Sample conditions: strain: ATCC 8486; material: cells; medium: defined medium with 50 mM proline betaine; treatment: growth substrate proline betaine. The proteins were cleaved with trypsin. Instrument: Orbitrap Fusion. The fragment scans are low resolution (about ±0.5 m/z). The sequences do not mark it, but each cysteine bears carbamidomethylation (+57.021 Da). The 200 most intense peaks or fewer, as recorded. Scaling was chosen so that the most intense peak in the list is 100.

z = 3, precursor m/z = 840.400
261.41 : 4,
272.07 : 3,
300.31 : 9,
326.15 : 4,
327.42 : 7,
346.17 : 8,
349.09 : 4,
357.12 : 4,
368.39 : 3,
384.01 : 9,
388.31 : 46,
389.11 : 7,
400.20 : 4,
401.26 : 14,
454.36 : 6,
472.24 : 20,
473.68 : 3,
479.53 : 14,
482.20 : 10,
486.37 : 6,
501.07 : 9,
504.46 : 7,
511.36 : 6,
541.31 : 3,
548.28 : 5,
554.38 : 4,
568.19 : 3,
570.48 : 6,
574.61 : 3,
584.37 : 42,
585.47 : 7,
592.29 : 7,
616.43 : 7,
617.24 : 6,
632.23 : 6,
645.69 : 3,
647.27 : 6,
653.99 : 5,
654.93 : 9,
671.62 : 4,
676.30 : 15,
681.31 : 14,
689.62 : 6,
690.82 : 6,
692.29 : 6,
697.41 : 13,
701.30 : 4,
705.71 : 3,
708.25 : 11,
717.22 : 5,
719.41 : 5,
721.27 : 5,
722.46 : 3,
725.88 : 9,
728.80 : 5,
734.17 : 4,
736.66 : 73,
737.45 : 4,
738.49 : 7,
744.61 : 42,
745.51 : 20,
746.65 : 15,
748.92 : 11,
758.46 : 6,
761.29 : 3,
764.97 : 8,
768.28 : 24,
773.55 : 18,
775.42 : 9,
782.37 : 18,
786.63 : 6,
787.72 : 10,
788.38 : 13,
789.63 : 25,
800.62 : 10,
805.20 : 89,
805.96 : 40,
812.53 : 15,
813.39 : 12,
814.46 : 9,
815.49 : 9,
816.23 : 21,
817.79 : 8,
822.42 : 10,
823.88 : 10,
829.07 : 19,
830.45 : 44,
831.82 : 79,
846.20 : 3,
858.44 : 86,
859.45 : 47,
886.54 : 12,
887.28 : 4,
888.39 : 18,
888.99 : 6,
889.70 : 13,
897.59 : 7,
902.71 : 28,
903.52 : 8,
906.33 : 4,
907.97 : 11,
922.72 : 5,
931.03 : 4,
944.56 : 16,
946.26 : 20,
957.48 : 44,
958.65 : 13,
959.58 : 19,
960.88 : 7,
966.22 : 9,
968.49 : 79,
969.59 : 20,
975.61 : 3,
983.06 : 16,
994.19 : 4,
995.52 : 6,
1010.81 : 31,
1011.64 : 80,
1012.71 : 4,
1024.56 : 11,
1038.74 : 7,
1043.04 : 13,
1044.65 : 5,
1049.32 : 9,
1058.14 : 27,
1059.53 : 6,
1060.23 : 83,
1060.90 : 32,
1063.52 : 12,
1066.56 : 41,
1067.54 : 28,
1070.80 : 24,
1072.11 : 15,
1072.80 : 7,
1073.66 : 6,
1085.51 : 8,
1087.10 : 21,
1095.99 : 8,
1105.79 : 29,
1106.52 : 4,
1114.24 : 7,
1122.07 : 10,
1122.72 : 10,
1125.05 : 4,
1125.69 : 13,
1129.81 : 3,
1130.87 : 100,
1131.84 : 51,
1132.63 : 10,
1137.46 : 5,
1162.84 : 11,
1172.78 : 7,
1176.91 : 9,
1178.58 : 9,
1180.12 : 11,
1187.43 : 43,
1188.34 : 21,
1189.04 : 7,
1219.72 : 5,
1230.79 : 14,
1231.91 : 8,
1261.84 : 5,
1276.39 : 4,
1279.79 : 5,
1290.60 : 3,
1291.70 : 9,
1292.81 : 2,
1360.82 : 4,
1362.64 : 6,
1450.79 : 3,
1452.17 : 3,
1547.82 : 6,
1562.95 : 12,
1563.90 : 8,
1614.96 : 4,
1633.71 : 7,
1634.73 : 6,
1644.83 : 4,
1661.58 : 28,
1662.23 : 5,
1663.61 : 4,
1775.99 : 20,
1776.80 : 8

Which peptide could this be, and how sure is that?
SIAEVGCINCGQCIVNCPVGALK - 99%

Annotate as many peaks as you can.
b3 (272.07), y4 (388.31), y4 13C (389.11), b4 (401.26), a5 (472.24), b5-H2O (482.20), y6 (584.37), y6 13C (585.47), y13 2+ (708.25), y14 2+ (788.38), b15-H2O 2+ (822.42), b8 (830.45), b15 2+ (831.82), y8 (858.44), y8 13C (859.45), b16 2+ (888.39), b9 (944.56), y9 (957.48), y9 13C (958.65), b17-H2O 2+ (959.58), b17 2+ (968.49), y18 2+ (1010.81), y19 2+ (1060.23), b19 2+ (1066.56), b21 2+ (1130.87), b22 2+ (1187.43)

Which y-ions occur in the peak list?
y4, y6, y8, y9, y13, y14, y18 and y19.

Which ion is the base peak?
m/z 1130.87 is labelled b21 2+, which refers to the first 21 residues (SIAEVGCINCGQCIVNCPVGA), charge 2+.

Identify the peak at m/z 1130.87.
m/z 1130.87 is assigned as b21 2+, that is, the first 21 residues (SIAEVGCINCGQCIVNCPVGA), charge 2+.